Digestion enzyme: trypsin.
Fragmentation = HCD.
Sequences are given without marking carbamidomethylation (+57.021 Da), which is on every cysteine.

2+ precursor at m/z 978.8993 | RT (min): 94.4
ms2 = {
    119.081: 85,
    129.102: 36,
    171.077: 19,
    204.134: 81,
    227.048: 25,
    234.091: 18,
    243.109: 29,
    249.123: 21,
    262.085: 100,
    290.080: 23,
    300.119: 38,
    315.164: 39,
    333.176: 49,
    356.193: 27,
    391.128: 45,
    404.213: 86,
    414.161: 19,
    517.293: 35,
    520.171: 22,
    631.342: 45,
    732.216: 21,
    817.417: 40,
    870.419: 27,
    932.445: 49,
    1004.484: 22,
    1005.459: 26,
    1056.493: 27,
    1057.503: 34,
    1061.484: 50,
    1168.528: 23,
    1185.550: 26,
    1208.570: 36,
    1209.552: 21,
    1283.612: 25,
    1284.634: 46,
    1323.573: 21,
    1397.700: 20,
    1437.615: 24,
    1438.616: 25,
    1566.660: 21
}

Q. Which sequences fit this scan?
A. TCEENDFEDWNLAEGK
Assignment confidence: near certain, 99%
Competing matches: n/a

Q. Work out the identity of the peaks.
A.
- y2, 204.134
- y3, 333.176
- y4, 404.213
- y5, 517.293
- y6, 631.342
- y7, 817.417
- y8, 932.445
- y9, 1061.484
- y10, 1208.570
- y11, 1323.573
- y12, 1437.615
- y13, 1566.660
- b2, 262.085
- b3, 391.128
- b4, 520.171
- y1-H2O, 129.102
- y3-H2O, 315.164
- b6-NH3, 732.216
- a2, 234.091
- int(CE), 290.080
- y12 M+1, 1438.616

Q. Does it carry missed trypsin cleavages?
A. No missed sites.

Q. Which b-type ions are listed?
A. b2, b3 and b4.

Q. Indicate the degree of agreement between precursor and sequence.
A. Against the calculated m/z of 978.8994, the error is -0.1 ppm.